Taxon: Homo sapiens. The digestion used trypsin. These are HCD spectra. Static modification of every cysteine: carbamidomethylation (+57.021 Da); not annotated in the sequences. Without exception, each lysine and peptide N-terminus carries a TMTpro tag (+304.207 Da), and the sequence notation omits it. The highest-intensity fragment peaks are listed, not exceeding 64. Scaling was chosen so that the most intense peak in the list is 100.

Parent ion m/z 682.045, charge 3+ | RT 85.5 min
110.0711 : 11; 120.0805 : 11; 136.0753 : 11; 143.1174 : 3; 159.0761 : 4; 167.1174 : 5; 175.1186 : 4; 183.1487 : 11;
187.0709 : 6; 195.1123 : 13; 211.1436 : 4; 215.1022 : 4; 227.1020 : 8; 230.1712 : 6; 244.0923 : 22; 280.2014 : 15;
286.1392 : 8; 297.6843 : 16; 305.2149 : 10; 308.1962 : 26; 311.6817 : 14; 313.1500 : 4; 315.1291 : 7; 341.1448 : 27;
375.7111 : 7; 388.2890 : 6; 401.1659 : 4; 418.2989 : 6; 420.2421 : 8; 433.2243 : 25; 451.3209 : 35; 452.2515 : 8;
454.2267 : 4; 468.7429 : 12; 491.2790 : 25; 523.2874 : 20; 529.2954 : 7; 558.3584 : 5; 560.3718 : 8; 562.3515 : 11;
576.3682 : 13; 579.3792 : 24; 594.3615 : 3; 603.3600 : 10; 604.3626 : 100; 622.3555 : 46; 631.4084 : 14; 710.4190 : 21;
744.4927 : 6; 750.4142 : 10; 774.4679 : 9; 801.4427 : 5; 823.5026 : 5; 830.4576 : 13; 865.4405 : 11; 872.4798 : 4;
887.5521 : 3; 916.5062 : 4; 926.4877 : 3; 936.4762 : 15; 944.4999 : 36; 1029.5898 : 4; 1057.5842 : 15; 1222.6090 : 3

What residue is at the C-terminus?
Lysine, symbol K.

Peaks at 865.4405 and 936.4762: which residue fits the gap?
Peak-to-peak difference 71.0357; matches alanine (A), residue mass 71.0371.

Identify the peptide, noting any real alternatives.
M(ox)AVQDAVDALMQK, 90%

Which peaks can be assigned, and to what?
int(DAV) = 286.1392 | whole tag = 305.2149 | int(QDA) = 315.1291 | int(DAVD) = 401.1659 | y1 = 451.3209 | b1 = 452.2515 | b2 = 523.2874 | b3-CH4SO = 558.3584 | y2-NH3 = 562.3515 | y2 = 579.3792 | a3 = 594.3615 | b3 = 622.3555 | y3 = 710.4190 | b4 = 750.4142 | b5-CH4SO = 801.4427 | y4 = 823.5026 | b5 = 865.4405 | b6-CH4SO = 872.4798 | b6 = 936.4762